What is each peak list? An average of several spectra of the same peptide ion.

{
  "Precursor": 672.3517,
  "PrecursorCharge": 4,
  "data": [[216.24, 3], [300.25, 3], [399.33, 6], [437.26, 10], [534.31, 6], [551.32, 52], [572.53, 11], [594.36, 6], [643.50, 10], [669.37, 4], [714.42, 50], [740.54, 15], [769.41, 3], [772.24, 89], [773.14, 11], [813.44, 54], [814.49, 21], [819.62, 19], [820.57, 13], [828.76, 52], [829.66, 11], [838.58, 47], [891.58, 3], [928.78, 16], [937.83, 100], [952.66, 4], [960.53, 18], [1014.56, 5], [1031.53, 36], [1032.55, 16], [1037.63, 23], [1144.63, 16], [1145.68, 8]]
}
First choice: HNGQNYVFALLTGYRDPPAGVQIR 0.99
Modifications: none
Formula: C121H184N36O34
Calculated mass: 2685.3776 Da
Bonds covered: 12 of 23
Labelled peaks: y17 2+ at 937.83, y14 2+ at 772.24, b7 at 813.44, b5 at 551.32, y15 2+ at 828.76, b6 at 714.42, b23 3+ at 838.58, b9 at 1031.53, b7 isotope at 814.49, y15-H2O 2+ or y8-H2O at 819.62, b8 at 960.53, b10 at 1144.63, b9 isotope at 1032.55, y17-H2O 2+ at 928.78, y7 at 740.54, y5 at 572.53, b4 at 437.26, y6 at 643.50, b10 isotope at 1145.68, y3-NH3 at 399.33, b5-NH3 at 534.31, b9-NH3 at 1014.56, y9 at 952.66

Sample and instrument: Species sampled: Zea mays. Fragmentation technique: HCD. Fragment masses are of low resolution, good to about 0.5 m/z.